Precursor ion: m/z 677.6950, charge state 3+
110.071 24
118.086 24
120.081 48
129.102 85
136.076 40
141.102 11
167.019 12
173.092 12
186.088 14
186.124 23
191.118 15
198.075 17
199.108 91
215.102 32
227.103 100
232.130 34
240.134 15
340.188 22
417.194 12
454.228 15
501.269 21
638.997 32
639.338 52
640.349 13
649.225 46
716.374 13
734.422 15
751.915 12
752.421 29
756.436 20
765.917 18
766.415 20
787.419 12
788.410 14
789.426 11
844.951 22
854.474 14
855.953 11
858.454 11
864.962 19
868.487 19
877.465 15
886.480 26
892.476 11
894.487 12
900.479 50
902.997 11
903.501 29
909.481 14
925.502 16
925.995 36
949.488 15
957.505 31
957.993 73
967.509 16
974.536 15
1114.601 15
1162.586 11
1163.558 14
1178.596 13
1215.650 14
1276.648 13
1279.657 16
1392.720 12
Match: PELNGKLTGM(ox)AFRVPTANV (99%)
Molecular formula: C89H147N25O27S
Theoretical neutral mass: 2030.0619 Da
Error: +0.6 ppm
Cleavages seen: 15 of 18
Protein match: Glyceraldehyde-3-phosphate dehydrogenase (GAPDH, P04406)
Species: Homo sapiens
Measured neutral mass: 2030.063 Da
Residues the ladder does not order: G5-K6, G9-M10, P15-T16
Ion assignments: 118.086 y1; 120.081 imm F; 173.092 int(TA); 186.088 int(AN); 186.124 int(GK); 199.108 a2; 215.102 y2-NH3; 227.103 b2; 232.130 y2; 340.188 b3; 454.228 b4; 501.269 y5; 639.338 b6; 716.374 b13²⁺; 734.422 b7-H2O; 751.915 y14-H2O²⁺; 752.421 b7; 756.436 y7; 765.917 b14²⁺; 766.415 b14²⁺ iso1; 789.426 y15²⁺; 855.953 b16-H2O²⁺; 864.962 b16²⁺; 886.480 y8-NH3; 892.476 b9-H2O; 894.487 y17-NH3²⁺; 900.479 b17²⁺; 902.997 y17²⁺; 903.501 y8; 957.505 b18²⁺; 967.509 y18²⁺; 974.536 y9; 1114.601 y11-CH4SO; 1178.596 y11; 1215.650 y12-CH4SO; 1279.657 y12; 1392.720 y13

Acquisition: Species listed for the study: Escherichia coli and Homo sapiens. Recorded for this sample: strain: A549; material: cells. Which protease was used? None; the peptides were measured undigested. How were the spectra acquired? On Orbitrap Exploris 480, using HCD.